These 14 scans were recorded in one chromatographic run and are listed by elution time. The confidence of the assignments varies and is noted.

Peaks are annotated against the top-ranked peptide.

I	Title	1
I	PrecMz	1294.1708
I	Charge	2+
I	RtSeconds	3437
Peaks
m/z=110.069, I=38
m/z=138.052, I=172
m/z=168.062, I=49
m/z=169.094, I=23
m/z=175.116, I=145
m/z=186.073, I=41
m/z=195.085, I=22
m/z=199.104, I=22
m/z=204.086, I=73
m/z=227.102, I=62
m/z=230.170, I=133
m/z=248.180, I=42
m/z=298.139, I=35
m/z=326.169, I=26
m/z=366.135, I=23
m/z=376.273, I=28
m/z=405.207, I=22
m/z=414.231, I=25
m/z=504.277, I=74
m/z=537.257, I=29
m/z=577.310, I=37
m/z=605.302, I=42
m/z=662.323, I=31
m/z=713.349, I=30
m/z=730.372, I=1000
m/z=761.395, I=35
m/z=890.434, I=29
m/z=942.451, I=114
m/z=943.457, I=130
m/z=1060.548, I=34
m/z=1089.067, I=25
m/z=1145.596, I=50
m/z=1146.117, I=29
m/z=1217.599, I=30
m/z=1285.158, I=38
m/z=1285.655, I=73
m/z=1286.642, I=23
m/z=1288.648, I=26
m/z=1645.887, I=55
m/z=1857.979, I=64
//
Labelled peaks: y1 175.116, y3 405.207, y4 504.277, y6 730.372, y8 942.451, y18++ 1060.548, y19++ 1089.067, y20++ 1145.596, b2 169.094, b3 298.139, b6 605.302, b7 662.323, b8 761.395, b9 890.434, b13 1217.599, b14 1288.648, b15 1645.887, b17 1857.979, y6-NH3 713.349, a6 577.310, prec-H2O++ 1285.158, prec-NH3++ 1285.655, int. PE 227.102, int. PEV 326.169, Imm-H 110.069, tag ion 230.170, y8 13C 943.457
Assignment: APELGHGVEGGNVAK[TMT6plex]PDPEVTER
ID confidence: 0.99
Not ruled out: nothing close
Cleavages seen: 15 of 22
Order not fixed by the main ion series: A1-P2, G10-V13, P16-D17, P18-E19, T21-E22

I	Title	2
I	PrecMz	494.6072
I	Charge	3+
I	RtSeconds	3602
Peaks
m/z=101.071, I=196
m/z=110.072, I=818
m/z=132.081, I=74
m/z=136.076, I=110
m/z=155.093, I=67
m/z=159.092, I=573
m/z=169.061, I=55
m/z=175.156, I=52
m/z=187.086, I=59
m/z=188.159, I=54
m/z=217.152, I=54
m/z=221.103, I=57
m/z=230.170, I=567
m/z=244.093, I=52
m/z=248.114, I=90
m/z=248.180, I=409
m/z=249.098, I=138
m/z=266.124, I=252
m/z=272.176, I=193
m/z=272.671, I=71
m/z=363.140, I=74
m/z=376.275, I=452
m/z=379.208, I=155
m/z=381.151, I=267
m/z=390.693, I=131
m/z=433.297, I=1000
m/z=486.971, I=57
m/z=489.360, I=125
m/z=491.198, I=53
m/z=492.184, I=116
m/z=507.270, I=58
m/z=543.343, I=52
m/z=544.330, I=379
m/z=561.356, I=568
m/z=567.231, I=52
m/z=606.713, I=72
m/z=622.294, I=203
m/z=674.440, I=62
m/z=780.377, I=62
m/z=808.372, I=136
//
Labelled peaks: y1 376.275, y2 433.297, y2++ 217.152, y3 561.356, y4 674.440, b3 379.208, b4 507.270, b5 622.294, b6 808.372, y3-H2O 543.343, y3-NH3 544.330, y3-NH3++ 272.671, a6 780.377, int. QD 244.093, int. QH 266.124, int. HQD 381.151, int. HQDW 567.231, Imm-Q 101.071, Imm-H 110.072, Imm-W 159.092, tag ion 230.170
Assignment: IQHQDWLQGK[TMT6plex]
ID confidence: 0.99
Not ruled out: nothing close
Cleavages seen: 7 of 9
Order not fixed by the main ion series: I1-H3

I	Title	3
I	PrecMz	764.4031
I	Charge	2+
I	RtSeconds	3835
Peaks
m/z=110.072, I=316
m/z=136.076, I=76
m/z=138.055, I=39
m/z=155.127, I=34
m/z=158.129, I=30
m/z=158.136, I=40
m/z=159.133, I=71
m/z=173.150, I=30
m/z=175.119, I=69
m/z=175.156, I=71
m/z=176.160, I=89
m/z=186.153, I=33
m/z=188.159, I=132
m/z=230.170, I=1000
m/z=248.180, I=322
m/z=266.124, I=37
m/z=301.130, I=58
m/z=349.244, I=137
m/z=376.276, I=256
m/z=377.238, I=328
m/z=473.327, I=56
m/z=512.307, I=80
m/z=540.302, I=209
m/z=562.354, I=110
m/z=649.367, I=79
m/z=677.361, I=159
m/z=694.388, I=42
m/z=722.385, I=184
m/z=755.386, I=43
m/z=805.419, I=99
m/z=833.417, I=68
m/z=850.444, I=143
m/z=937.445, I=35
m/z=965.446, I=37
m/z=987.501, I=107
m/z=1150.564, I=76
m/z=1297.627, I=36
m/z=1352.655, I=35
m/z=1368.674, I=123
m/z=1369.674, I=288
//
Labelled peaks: y1 376.276, y2 562.354, y3 722.385, y4 850.444, y5 987.501, y6 1150.564, b1 377.238, b2 540.302, b3 677.361, b4 805.419, b5 965.446, y4-NH3 833.417, a1 349.244, a2 512.307, a3 649.367, prec-NH3++ 755.386, int. HQ 266.124, int. YH 301.130, Imm-H 110.072, Imm-Y 136.076, tag ion 230.170
Assignment: [TMT6plex]-FYHQC[Carbamidomethyl]WK[TMT6plex] at M+1
ID confidence: 0.99
Not ruled out: nothing close
Cleavages seen: 6 of 6
Order not fixed by the main ion series: none

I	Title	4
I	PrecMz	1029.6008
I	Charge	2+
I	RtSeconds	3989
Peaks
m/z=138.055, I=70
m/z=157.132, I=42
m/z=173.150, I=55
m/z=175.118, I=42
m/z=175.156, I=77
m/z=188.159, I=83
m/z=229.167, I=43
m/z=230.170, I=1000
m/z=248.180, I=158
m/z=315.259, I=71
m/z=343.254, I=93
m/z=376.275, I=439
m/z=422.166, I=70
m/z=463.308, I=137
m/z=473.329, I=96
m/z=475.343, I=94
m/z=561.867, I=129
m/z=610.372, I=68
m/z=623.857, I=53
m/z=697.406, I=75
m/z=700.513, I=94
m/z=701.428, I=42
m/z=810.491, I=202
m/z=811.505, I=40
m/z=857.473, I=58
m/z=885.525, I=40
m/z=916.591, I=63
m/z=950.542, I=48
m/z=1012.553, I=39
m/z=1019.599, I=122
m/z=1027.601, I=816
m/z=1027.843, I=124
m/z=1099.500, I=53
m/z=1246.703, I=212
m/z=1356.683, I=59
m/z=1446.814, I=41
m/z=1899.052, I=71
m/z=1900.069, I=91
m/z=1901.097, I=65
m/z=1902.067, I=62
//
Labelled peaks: y1 376.275, y2 463.308, y3 610.372, y4 697.406, y5 810.491, y7 1012.553, y10 1356.683, y11++ 857.473, b1 343.254, b2 700.513, b4 916.591, b7 1246.703, b7++ 623.857, b9 1446.814, a1 315.259, prec-H2O++ 1019.599, tag ion 230.170
Assignment: [TMT6plex]-IK[TMT6plex]SEQSDLSFSK[TMT6plex] at M+2
ID confidence: 0.99
Not ruled out: nothing close
Cleavages seen: 9 of 11
Order not fixed by the main ion series: S3-E4, S6-D7

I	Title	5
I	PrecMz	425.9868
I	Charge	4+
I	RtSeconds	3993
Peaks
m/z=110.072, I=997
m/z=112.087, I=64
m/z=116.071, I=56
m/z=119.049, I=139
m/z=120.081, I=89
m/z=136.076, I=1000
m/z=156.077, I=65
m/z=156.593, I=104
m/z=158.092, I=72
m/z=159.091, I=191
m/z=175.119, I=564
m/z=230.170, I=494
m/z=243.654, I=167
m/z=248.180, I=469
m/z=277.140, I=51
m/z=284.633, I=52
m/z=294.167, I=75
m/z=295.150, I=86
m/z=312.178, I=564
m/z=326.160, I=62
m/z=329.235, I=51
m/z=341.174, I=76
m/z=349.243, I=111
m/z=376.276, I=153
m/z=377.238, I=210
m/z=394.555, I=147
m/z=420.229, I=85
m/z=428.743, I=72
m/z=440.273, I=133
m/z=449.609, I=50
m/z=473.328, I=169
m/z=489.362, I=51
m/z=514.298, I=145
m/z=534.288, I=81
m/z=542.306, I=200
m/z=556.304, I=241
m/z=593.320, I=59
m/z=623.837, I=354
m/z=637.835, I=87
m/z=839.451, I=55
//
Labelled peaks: y1 175.119, y2 312.178, y2++ 156.593, y9++ 593.320, b1 377.238, b2 514.298, b4++ 428.743, b7++ 556.304, b8++ 637.835, y1-NH3 158.092, y2-H2O 294.167, y2-NH3 295.150, b4-NH3 839.451, b4-NH3++ 420.229, a1 349.243, Imm-H 110.072, Imm-R-NH3 112.087, Imm-F 120.081, Imm-Y 136.076, Imm-W 159.091, tag ion 230.170
Assignment: [TMT6plex]-FHWRPTGYIHR at M+2
ID confidence: 0.99
Not ruled out: nothing close
Cleavages seen: 7 of 10
Order not fixed by the main ion series: W3-R4, P5-G7

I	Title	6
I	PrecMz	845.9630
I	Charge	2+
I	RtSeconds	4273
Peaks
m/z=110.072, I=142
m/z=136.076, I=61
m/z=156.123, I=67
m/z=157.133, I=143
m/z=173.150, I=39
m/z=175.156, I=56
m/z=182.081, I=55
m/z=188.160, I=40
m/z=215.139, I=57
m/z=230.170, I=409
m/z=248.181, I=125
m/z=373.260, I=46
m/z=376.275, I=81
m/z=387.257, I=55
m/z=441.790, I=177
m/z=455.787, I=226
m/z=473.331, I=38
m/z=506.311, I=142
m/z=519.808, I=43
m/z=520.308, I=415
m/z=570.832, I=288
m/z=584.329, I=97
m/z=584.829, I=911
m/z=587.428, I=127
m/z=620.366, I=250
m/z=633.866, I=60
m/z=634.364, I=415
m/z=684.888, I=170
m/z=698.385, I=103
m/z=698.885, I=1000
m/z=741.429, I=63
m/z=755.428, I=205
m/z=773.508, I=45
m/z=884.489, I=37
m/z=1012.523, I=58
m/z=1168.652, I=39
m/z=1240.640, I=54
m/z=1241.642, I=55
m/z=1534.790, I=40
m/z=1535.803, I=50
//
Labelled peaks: y1 182.081, b1 587.428, b2 773.508, b4++ 520.308, b5 1168.652, b5++ 584.829, b6++ 634.364, b7++ 698.885, b8++ 755.428, Imm-H 110.072, Imm-Y 136.076, tag ion 230.170
Assignment: [TMT6plex]-K[TMT6plex]WHEEVEIY
ID confidence: 0.99
Not ruled out: nothing close
Cleavages seen: 7 of 8
Order not fixed by the main ion series: H3-E4

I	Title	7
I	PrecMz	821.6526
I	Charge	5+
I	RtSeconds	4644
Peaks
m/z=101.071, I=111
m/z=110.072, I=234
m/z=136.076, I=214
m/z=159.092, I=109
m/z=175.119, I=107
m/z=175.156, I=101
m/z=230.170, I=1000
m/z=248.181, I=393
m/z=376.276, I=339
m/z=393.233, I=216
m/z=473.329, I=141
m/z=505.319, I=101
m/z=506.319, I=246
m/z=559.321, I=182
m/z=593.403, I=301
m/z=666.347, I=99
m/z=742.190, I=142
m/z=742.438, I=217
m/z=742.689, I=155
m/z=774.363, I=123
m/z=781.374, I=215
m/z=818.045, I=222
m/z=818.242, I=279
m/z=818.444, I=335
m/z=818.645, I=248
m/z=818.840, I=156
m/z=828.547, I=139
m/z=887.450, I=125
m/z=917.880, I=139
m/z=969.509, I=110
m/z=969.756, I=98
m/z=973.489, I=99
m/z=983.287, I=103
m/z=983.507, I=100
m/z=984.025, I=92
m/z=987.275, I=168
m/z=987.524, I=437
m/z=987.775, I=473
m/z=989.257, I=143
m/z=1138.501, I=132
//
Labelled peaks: y1 376.276, y2 505.319, y5 828.547, y6++ 593.403, y15+++ 917.880, y17+++ 989.257, b1 393.233, b2 506.319, b3 666.347, b4 781.374, b7 1138.501, b18+++ 973.489, prec-NH3^5 818.045, Imm-Q 101.071, Imm-Y 136.076, tag ion 230.170, prec-NH3^5 13C 818.242, prec-NH3^5 13C2 818.444, prec-NH3^5 13C3 818.645
Assignment: [TMT6plex]-YIC[Carbamidomethyl]DNQDTISSK[TMT6plex]LK[TMT6plex]EC[Carbamidomethyl]C[Carbamidomethyl]DK[TMT6plex]PLLEK[TMT6plex] at M+1
ID confidence: 0.90
Not ruled out: nothing close
Cleavages seen: 10 of 23
Order not fixed by the main ion series: N5-D7, T8-I9, S10-D18, P20-L22

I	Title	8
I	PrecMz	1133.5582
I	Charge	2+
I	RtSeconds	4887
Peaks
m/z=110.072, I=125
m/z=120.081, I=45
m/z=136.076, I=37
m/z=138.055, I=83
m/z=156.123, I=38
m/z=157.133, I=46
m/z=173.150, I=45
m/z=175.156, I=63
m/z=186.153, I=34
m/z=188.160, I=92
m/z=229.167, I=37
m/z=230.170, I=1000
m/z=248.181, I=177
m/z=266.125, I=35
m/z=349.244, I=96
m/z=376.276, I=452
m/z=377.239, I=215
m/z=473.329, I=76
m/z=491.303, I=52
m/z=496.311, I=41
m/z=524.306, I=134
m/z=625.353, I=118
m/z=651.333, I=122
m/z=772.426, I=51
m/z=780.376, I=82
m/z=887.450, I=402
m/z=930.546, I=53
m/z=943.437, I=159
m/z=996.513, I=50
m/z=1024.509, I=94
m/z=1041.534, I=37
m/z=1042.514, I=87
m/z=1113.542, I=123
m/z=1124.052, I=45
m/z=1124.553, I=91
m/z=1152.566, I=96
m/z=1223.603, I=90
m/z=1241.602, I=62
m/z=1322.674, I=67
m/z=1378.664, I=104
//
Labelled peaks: y1 376.276, y2 491.303, y3 651.333, y4 780.376, y5 943.437, y6 1042.514, y7 1113.542, y8 1241.602, y9 1378.664, b1 377.239, b2 524.306, b3 625.353, b4 772.426, b5 887.450, b6 1024.509, b7 1152.566, b8 1223.603, b9 1322.674, a1 349.244, a2 496.311, a6 996.513, prec-H2O++ 1124.052, int. HQ 266.125, Imm-H 110.072, Imm-F 120.081, Imm-Y 136.076, tag ion 230.170, prec-H2O++ 13C 1124.553
Assignment: [TMT6plex]-FFTFDHQAVYEC[Carbamidomethyl]DK[TMT6plex] at M+1
ID confidence: 0.99
Not ruled out: nothing close
Cleavages seen: 13 of 13
Order not fixed by the main ion series: none

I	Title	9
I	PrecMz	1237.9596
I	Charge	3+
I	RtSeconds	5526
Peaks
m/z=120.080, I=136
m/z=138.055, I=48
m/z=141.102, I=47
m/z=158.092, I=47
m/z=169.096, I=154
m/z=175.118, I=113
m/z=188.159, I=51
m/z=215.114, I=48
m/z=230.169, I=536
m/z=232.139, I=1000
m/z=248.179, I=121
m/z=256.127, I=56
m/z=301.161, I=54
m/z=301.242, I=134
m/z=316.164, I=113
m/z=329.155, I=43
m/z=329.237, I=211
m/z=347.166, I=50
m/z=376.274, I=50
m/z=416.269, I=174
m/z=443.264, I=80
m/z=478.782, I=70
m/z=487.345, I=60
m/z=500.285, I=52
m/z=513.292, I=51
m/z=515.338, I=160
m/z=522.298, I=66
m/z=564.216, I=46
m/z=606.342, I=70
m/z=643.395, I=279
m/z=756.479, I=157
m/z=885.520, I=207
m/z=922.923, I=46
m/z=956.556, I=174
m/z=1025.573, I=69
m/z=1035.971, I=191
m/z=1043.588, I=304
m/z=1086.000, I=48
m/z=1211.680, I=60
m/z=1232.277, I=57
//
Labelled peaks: y1 175.118, y2 232.139, y3 347.166, y5 564.216, y13++ 922.923, y15++ 1035.971, b1 329.237, b2 416.269, b3 515.338, b4 643.395, b5 756.479, b6 885.520, b7 956.556, b8 1043.588, b10 1211.680, y1-NH3 158.092, y2-NH3 215.114, y3-H2O 329.155, b8-H2O 1025.573, a1 301.242, a3 487.345, prec-NH3+++ 1232.277, int. PA-CO 141.102, int. PA 169.096, int. ASP 256.127, int. PAF 316.164, int. PAFLA 500.285, Imm-F 120.080, tag ion 230.169
Assignment: [TMT6plex]-VSVQLEASPAFLAVPEK[TMT6plex]EQETYC[Carbamidomethyl]IC[Carbamidomethyl]GN[Deamidated]GR
ID confidence: 0.99
Not ruled out: nothing close
Cleavages seen: 15 of 28
Order not fixed by the main ion series: P9-A10, F11-V14, P15-E16, K17-I24, C25-G26

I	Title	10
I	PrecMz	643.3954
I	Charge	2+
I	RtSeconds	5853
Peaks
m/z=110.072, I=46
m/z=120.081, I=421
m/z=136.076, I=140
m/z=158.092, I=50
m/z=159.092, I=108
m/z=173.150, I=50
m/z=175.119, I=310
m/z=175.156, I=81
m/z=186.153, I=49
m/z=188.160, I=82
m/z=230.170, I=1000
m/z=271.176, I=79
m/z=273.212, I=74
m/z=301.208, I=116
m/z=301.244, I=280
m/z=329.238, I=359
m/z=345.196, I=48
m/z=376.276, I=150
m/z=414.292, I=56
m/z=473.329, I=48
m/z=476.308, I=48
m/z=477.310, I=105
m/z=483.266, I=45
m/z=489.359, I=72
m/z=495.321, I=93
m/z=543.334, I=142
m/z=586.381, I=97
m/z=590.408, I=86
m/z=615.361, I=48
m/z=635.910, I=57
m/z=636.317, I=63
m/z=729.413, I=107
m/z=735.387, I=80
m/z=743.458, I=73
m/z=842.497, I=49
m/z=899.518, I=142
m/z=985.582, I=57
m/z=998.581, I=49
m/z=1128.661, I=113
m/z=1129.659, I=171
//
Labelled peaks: y1 175.119, y6 743.458, y8 985.582, b1 301.208, b2 414.292, b3 543.334, b4 729.413, b5 842.497, b6 899.518, b7 998.581, y1-NH3 158.092, y2-NH3 271.176, a1 273.212, Imm-W 159.092, tag ion 230.170
Assignment: [TMT6plex]-ALEWLGVIR
ID confidence: 0.75
Not ruled out: none of these 0.25

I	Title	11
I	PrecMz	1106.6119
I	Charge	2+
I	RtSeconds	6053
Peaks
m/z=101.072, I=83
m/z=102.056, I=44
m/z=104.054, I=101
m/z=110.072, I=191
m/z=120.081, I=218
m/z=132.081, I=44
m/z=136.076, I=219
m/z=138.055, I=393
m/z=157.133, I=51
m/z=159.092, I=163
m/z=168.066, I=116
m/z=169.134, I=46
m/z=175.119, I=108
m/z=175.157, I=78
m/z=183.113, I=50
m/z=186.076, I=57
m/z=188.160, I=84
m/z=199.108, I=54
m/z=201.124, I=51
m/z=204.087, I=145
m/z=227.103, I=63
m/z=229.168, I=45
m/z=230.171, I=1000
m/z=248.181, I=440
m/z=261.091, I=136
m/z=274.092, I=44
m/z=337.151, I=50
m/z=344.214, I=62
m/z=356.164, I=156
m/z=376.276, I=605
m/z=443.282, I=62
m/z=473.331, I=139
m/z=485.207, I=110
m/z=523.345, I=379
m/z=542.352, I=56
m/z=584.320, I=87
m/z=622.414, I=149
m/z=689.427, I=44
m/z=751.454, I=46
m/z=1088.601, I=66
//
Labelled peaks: y1 376.276, b1 344.214, b2 443.282, b3 542.352, b4 689.427, Imm-Q 101.072, Imm-E 102.056, Imm-M 104.054, Imm-F 120.081, tag ion 230.171
Assignment: [TMT6plex]-NVVFVIDISSSMEGQK[TMT6plex] at M+1
ID confidence: 0.45
Not ruled out: none of these 0.55

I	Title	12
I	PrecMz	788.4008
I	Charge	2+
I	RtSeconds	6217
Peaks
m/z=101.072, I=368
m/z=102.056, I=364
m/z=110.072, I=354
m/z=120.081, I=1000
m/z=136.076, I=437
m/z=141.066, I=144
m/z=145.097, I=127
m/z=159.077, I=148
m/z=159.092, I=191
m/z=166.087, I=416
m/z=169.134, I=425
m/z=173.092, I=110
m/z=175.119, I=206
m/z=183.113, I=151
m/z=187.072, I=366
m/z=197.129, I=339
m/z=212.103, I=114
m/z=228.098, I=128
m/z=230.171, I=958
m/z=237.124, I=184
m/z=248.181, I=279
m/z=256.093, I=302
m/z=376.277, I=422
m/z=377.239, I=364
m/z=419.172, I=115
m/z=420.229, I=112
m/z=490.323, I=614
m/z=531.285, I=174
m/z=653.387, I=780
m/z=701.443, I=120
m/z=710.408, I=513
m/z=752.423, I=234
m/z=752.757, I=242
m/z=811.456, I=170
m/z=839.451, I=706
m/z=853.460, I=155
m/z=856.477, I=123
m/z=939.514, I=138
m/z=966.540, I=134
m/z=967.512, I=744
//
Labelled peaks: y1 166.087, y2 237.124, b1 377.239, b2 490.323, b3 653.387, b4 710.408, b5 839.451, b6 967.512, a5 811.456, a6 939.514, int. GT-H2O 141.066, int. TA-CO 145.097, int. GT 159.077, int. TA 173.092, int. GE 187.072, Imm-Q 101.072, Imm-E 102.056, Imm-F 120.081, Imm-Y 136.076, tag ion 230.171
Assignment: [TMT6plex]-FLYGEQVDGTAF
ID confidence: 0.99
Not ruled out: nothing close
Cleavages seen: 8 of 11
Order not fixed by the main ion series: V7-T10

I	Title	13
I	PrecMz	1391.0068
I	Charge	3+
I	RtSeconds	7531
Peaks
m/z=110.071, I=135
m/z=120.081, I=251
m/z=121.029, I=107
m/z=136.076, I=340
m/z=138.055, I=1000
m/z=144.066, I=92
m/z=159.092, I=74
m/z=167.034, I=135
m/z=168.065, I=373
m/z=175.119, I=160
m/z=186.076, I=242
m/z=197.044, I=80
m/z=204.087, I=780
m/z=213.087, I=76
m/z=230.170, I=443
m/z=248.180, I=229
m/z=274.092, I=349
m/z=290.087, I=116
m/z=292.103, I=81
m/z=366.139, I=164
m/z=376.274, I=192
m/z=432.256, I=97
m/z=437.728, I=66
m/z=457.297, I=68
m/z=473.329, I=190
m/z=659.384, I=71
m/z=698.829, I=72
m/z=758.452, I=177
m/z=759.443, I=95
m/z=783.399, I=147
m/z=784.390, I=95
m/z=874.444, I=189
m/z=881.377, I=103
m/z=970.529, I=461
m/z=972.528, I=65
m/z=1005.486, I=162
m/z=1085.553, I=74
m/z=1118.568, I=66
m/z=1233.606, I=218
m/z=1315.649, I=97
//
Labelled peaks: y1 175.119, y4 432.256, y6 659.384, y7 758.452, y9 970.529, y10 1085.553, y12 1315.649, b2 457.297, b6 874.444, b7 1005.486, b8 1118.568, b9 1233.606, Imm-F 120.081, Imm-Y 136.076, tag ion 230.170
Assignment: [TMT6plex]-VQSSQDMLDYFDFIYDVNLC[Carbamidomethyl]GLTEDPDVQVSGIR at M+3
ID confidence: 0.85
Not ruled out: [TMT6plex]-VQSSQDMLDYFDFIYDVN[Deamidated]LC[Carbamidomethyl]GLTEDPDVQVSGIR at M+2 0.05
The extra dalton could be deamidation or an isotope peak.
Cleavages seen: 12 of 33
Order not fixed by the main ion series: V1-Q2, S3-D6, Y10-L22, T23-E24, P26-D27, Q29-V30, S31-I33

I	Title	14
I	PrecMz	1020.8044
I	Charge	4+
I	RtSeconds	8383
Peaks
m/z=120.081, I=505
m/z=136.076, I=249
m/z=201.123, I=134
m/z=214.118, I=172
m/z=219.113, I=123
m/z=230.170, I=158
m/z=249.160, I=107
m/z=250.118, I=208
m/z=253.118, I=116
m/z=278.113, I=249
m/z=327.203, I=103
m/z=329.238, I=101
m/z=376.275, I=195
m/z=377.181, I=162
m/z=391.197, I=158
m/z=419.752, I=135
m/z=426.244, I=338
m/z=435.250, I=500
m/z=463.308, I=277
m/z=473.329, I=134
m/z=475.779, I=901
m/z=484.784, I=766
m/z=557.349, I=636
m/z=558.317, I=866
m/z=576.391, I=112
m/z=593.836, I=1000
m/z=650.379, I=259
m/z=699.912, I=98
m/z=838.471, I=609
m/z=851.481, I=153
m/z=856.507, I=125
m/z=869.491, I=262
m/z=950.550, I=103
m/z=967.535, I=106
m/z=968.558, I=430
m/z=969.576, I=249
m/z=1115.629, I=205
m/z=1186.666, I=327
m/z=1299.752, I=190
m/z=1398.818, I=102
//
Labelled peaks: y1 376.275, y2 463.308, y3 576.391, y5 838.471, y5++ 419.752, y6 967.535, b6 856.507, b7 969.576, Imm-F 120.081, tag ion 230.170
Assignment: [TMT6plex]-LGQLQSIITATSANAELVLETLAEMDGLEDFLSK[TMT6plex] at M+1
ID confidence: 0.55
Not ruled out: none of these 0.45

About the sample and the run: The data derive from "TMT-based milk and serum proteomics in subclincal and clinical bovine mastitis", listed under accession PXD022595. The sample comes from Bos taurus. Digestion was done with trypsin. Note that the instrument was Q Exactive.